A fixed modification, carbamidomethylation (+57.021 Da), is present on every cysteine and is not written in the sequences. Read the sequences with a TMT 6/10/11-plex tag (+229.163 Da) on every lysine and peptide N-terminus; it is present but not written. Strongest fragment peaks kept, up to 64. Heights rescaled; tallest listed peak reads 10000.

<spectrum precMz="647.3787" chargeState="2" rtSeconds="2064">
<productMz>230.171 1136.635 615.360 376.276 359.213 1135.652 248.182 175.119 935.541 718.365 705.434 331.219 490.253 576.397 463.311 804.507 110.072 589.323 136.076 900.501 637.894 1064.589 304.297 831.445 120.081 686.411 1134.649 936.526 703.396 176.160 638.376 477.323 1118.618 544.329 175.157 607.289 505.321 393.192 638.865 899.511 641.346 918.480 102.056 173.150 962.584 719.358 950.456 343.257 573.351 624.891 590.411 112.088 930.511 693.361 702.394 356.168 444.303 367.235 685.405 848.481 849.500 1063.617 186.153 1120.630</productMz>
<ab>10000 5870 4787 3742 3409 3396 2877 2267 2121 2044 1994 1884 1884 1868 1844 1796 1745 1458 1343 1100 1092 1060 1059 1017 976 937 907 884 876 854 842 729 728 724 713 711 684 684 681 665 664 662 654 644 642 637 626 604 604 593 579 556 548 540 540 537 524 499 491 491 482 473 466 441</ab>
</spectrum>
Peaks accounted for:
376.28,y1 +K
463.31,y2 +S
576.40,y3 +L
705.43,y4 +E
804.51,y5 +V
935.54,y6 +M
359.21,b1 +E
490.25,b2 +M
589.32,b3 +V
718.37,b4 +E
831.45,b5 +L
918.48,b6 +S
331.22,a1
638.38,precursor-18^2
638.87,precursor-17^2
102.06,immonium E
230.17,whole tag
Matches:
1) EMVELSK | secure
Chemical formula: C51[13C]8H102N10[15N]2O17S; Explained intensity: 43%; Bond coverage: 6 of 6; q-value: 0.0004; Precursor neutral mass: 1292.743 Da

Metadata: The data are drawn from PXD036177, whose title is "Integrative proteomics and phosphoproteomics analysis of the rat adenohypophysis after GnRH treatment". Species: Rattus norvegicus. Proteins were cut into peptides with trypsin. Mass spectrometer Q Exactive HF, fragmentation HCD.